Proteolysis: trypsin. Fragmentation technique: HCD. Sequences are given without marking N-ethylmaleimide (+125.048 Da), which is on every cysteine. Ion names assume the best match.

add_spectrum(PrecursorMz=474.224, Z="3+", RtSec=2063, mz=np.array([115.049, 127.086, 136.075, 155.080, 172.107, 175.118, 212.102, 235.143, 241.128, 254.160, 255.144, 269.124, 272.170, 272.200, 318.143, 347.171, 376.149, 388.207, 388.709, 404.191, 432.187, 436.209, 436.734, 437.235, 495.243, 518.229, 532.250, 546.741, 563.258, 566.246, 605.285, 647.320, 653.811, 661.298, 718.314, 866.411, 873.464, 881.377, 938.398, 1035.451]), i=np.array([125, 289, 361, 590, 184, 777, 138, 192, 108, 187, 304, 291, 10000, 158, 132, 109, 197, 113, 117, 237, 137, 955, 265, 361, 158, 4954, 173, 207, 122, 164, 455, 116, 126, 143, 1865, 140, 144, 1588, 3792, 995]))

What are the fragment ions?
175.118 y1; 272.170 y2; 647.320 y5; 495.243 y8++; 605.285 y10++; 653.811 y11++; 115.049 b2; 212.102 b3; 269.124 b4; 432.187 b5; 436.209 b9++; 254.160 y2-H2O; 255.144 y2-NH3; 532.250 y4-H2O; 566.246 b11-H2O++; 241.128 a4; 404.191 a5; 127.086 GP-CO internal; 155.080 GP internal; 318.143 PGY internal; 376.149 PYD internal; 136.075 imm Y

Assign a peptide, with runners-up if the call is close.
GGPGYGERPYDPR - 99%

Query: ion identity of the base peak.
The m/z 272.170 peak is y2, meaning the last 2 residues (PR), charge 1+.

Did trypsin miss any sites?
No site was missed.

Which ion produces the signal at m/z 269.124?
m/z 269.124 is assigned as b4, that is, the first 4 residues (GGPG), charge 1+.